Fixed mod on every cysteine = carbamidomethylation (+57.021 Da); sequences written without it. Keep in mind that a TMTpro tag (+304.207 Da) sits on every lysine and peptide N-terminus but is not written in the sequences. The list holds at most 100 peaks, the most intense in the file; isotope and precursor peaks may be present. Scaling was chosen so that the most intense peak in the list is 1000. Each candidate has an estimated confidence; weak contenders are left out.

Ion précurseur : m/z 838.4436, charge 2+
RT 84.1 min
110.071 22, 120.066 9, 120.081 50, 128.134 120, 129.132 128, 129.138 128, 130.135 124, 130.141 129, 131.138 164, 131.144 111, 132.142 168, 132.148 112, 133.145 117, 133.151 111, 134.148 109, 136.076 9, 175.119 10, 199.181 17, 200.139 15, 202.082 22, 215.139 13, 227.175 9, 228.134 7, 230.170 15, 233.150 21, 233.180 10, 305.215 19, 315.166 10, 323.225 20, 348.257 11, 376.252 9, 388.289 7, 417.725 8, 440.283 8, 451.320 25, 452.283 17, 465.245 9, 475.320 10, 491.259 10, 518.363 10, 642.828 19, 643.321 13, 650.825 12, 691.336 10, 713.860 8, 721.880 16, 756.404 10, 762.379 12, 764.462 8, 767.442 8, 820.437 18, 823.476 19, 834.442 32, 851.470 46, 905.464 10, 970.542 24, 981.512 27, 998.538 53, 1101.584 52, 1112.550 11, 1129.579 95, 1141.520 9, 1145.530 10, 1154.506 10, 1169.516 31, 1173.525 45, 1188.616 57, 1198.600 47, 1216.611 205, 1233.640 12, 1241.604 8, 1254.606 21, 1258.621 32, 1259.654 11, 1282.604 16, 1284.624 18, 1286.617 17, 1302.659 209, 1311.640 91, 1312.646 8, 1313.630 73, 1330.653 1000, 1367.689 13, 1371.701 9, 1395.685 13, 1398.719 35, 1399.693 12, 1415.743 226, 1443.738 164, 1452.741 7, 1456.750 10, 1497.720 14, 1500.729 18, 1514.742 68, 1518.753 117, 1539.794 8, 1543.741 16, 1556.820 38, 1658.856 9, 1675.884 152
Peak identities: 120.07 y1+ +T, 233.15 y2+ +L, 851.47 b4+, 998.54 b5+ +F, 1129.58 b6+ +M, 1216.61 b7+ +S, 1330.65 b8+ +N, 1443.74 b9+ +I, 1556.82 b10+ +L, 215.14 y2-H2O+, 834.44 b4-NH3+, 981.51 b5-NH3+, 491.26 b5-NH3++, 1112.55 b6-NH3+, 1198.60 b7-H2O+, 1313.63 b8-NH3+, 713.86 b9-NH3++, 1539.79 b10-NH3+, 823.48 a4+, 970.54 a5+, 1101.58 a6+, 1188.62 a7+, 1302.66 a8+, 1415.74 a9+, 1675.88 parent+, 199.18 internal IL-CO, 200.14 internal NI-CO, 202.08 internal SN, 227.18 internal IL, 228.13 internal NI, 315.17 internal SNI, 120.08 imm F, 305.22 tag ion, 128.13 reporter ion, 129.13 reporter ion, 129.14 reporter ion, 130.14 reporter ion, 130.14 reporter ion, 131.14 reporter ion, 131.14 reporter ion, 132.14 reporter ion, 132.15 reporter ion, 133.15 reporter ion, 133.15 reporter ion, 134.15 reporter ion
Suggested sequence: RFNEFMSNILT (99%)
Mods: only the fixed ones; Cleavages seen: 7 of 10; Protein match: Phosphatidylinositol 5-phosphate 4-kinase type-2 beta (Pip4k2b, O88377); Position in protein: 406-416; Precursor neutral mass: 1674.873 Da

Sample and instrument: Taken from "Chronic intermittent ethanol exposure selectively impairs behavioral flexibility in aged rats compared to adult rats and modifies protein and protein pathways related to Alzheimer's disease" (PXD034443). Biological source: Rattus norvegicus. The sample: material: hippocampus; time: aged (70 weeks old at start); tmt mix: ethanol gavage and water gavage rats; fraction: 13. Digestion: trypsin. Measured on Q Exactive HF.